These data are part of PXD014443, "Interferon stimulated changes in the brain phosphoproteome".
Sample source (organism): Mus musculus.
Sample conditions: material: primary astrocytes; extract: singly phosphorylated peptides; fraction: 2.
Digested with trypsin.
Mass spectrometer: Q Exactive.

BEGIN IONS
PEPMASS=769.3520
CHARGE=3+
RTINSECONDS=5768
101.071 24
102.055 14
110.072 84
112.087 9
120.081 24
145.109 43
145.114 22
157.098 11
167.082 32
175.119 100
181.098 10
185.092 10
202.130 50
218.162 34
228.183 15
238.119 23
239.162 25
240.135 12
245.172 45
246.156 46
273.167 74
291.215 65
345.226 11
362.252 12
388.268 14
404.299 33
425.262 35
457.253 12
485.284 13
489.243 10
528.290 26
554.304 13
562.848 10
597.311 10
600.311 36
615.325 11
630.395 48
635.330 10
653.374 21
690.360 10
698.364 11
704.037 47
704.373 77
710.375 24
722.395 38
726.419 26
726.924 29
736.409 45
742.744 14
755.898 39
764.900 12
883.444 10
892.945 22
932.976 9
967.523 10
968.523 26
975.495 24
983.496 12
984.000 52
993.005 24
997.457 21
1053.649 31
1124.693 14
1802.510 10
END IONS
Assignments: 101.071 = Imm-Q; 102.055 = Imm-E; 110.072 = Imm-H; 112.087 = Imm-R-NH3; 145.109 = intact tag; 175.119 = y1; 218.162 = a1; 246.156 = b1; 345.226 = b2; 388.268 = a3; 425.262 = y3; 485.284 = b4-H3PO4; 554.304 = y4; 597.311 = b8-H2O(2+); 600.311 = b5-H3PO4; 635.330 = y9-H3PO4(2+); 653.374 = y5; 722.395 = y6-H3PO4; 755.898 = y11-H3PO4(2+); 997.457 = y8-H3PO4
Rank 1: [+144.1021]-TVAS[+79.9663]DLQK[+144.1021]C[+57.0215]DS[+79.9663]VEHLR - 0.99
Modified residues: an iTRAQ 4-plex tag on the N-terminus, phosphorylation on S4, an iTRAQ 4-plex tag on K8, carbamidomethylation on C9 and phosphorylation on S11; Precursor error: -3.3 ppm; Matched intensity: 36%; Backbone bonds with an ion: 6 of 15; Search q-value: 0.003